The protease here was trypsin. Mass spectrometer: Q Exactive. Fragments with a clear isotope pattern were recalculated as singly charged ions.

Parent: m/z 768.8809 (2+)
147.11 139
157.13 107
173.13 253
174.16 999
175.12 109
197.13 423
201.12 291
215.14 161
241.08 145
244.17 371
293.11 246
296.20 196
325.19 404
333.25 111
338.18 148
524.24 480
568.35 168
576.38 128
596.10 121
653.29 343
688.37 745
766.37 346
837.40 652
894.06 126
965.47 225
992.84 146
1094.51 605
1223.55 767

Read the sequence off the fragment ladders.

The precursor at m/z 768.8809 with charge 2+ has a neutral mass of 1535.747 Da.

y series, read from the C-terminus, beginning at water plus a proton (19.018):
y1 175.12: +156.10 = R
y2 338.18: +163.06 = Y
y ion 524.24: +186.06 = a mass that would fit W, or A + D, or E + G
y ion 653.29: +129.05 = E
y ion 766.37: +113.08 = L/I
y ion 837.40: +71.03 = A
y ion 965.47: +128.07 = Q
y ion 1094.51: +129.04 = E
y ion 1223.55: +129.04 = E
From the end of the y ladder to the whole peptide (MH+): 313.20 = a stretch that the mass alone does not identify

Sequence with mass gaps: [313.20]EEQALE[186.06]YR. Mass does not tell L from I, so L stands for either.

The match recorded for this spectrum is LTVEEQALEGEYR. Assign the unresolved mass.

LTV accounts for the 313.20 gap (calc. 313.200).
GE accounts for the 186.06 gap (calc. 186.064).
Calculated mass 1535.747 Da; observed 1535.747 Da.

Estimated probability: 99%
Matched peaks: TV-28 internal at 173.13, y1 at 175.12, b2-18 at 197.13, TV internal at 201.12, b2 at 215.14, EY internal at 293.11, b3-18 at 296.20, y2 at 338.18, y4 at 524.24, y5 at 653.29, y6 at 766.37, y7 at 837.40, y8 at 965.47, y9 at 1094.51, y10 at 1223.55